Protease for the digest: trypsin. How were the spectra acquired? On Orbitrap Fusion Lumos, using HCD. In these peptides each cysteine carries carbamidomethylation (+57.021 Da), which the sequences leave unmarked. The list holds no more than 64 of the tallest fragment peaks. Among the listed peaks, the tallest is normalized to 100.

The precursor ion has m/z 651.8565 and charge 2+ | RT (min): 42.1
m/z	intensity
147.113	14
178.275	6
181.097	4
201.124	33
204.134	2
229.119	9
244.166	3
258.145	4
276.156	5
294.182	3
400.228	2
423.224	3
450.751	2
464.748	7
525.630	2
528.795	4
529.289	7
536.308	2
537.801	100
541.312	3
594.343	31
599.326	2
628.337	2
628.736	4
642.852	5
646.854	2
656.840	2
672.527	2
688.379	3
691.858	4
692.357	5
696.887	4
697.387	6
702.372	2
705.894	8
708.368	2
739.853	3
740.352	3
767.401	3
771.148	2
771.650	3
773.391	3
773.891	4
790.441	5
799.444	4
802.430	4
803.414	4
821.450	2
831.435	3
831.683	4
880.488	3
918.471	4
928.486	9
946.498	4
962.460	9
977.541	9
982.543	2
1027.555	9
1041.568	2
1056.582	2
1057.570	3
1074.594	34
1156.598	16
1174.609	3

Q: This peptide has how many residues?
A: The peptide has 11 residues.

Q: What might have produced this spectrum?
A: DLPGVRELFEK - 99%

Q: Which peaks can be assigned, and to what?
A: y(9)++ 537.801, y(9) 1074.594, a(2) 201.124, y(10)++ 594.343, b(10) 1156.598, y(1) 147.113, b(9) 1027.555, b(2) 229.119, y(8) 977.541, y(9)-NH3++ 529.289, y(2) 276.156, p-H2O++ 642.852, y(2)-H2O 258.145, y(9)-H2O++ 528.795, b(8) 880.488, y(3) 423.224, b(7) 767.401, y(9)-NH3 1057.570, y(6) 821.450, y(9)-H2O 1056.582, y(4) 536.308

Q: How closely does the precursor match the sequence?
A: Since the calculated m/z is 651.8563, the error works out to +0.4 ppm.

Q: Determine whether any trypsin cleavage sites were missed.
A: The count is 1, after R6.

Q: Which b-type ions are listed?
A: b2, b7, b8, b9 and b10.